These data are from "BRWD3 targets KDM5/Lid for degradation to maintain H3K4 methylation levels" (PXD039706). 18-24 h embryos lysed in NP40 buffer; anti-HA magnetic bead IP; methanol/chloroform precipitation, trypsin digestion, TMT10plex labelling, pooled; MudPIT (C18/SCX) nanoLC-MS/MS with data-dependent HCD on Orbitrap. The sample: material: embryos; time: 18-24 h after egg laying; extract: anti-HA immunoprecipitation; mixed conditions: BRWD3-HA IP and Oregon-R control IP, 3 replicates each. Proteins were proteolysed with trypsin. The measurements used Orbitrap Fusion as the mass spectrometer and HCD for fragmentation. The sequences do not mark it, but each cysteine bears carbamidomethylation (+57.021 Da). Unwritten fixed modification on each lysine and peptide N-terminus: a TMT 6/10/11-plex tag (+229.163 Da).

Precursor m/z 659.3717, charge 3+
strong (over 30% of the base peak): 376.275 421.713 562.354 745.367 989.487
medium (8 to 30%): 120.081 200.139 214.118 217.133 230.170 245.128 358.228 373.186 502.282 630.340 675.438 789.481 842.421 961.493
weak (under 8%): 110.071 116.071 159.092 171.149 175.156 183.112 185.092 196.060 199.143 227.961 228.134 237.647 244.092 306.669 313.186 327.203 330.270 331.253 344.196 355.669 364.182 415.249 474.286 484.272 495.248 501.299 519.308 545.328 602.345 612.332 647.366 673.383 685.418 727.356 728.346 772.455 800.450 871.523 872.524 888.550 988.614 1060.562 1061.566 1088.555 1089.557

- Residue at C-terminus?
  That is lysine (K).

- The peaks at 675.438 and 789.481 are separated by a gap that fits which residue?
  The residue matching the gap of 114.043 is asparagine (N), residue mass 114.043.

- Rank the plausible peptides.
  QGSQDPFVVNIWK
How sure: confident, 99%

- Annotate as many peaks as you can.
  Imm-F 120.081 | Imm-W 159.092 | internal VV-CO 171.149 | internal VV 199.143 | internal NI-CO 200.139 | internal VN 214.118 | internal PF-CO 217.133 | internal NI 228.134 | whole tag 230.170 | internal QD 244.092 | internal PF 245.128 | internal VVN 313.186 | internal VNI 327.203 | internal PFV 344.196 | b1 358.228 | y1 376.275 | b2 415.249 | a3 474.286 | b3-H2O 484.272 | b3 502.282 | y2-NH3 545.328 | y2 562.354 | a4 602.345 | b4-H2O 612.332 | b4 630.340 | y3 675.438 | b5-H2O 727.356 | b5-NH3 728.346 | b5 745.367 | y4-NH3 772.455 | y4 789.481 | b6 842.421 | y5-NH3 871.523 | y5-NH3 13C 872.524 | y5 888.550 | a7 961.493 | b7 989.487 | a8 1060.562 | a8 13C 1061.566 | b8 1088.555 | b8 13C 1089.557

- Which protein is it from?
  Myosin heavy chain, non-muscle (zip, Q99323), residues 696 to 708; the same sequence is also encoded elsewhere (other genes: 2).